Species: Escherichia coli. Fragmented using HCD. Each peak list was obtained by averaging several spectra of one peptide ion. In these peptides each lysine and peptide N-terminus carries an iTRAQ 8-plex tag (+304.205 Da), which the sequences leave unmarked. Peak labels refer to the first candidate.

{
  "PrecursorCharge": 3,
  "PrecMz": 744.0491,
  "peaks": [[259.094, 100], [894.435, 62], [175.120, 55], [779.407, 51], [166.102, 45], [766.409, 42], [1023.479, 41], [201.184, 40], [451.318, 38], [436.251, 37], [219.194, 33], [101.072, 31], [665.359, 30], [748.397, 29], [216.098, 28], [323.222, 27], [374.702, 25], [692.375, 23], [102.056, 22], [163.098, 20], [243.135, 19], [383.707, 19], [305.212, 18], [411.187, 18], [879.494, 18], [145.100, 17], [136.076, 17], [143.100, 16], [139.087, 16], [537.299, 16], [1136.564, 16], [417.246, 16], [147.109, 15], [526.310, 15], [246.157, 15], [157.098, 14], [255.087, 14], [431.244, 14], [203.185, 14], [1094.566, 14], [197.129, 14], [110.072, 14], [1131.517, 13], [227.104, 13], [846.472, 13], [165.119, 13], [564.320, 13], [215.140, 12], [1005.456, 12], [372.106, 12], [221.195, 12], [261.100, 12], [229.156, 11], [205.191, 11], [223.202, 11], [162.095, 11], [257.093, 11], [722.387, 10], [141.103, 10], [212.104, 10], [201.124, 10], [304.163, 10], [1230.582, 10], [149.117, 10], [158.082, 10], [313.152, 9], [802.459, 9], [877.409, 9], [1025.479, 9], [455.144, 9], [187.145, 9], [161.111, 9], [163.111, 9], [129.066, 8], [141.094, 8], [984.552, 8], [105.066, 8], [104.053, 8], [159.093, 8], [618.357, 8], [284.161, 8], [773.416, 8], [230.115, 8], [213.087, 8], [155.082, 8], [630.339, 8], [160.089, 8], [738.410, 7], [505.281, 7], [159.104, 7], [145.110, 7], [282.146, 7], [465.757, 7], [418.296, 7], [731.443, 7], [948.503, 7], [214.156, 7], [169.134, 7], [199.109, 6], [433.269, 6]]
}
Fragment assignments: [(175.120, "y1 +R"), (304.163, "y2 +E"), (417.246, "y3 +I"), (564.320, "y4 +F"), (692.375, "y6 +GA"), (779.407, "y7 +S"), (894.435, "y8 +N(deam)"), (1023.479, "y9 +E"), (1136.564, "y10 +L"), (436.251, "b1 +M"), (537.299, "b2 +T"), (665.359, "b3 +Q"), (766.409, "b4 +T"), (879.494, "b5 +L"), (877.409, "y8-NH3"), (748.397, "b4-H2O"), (738.410, "a4"), (216.098, "internal-SGA"), (101.072, "imm(Q)"), (102.056, "imm(E)"), (104.053, "imm(M)"), (305.212, "tag ion")]
Proposed peptide: MTQTLSQLEN(deam)SGAFIER
Estimated probability: 99%
Mods: deamidation on N10
Calculated mass: 2229.1254 Da
Protein: Glycine dehydrogenase (decarboxylating) (gcvP, P33195)
Position in protein: 1-17
Organism: Escherichia coli
Residues the ladder does not order: S6-Q7, G12-A13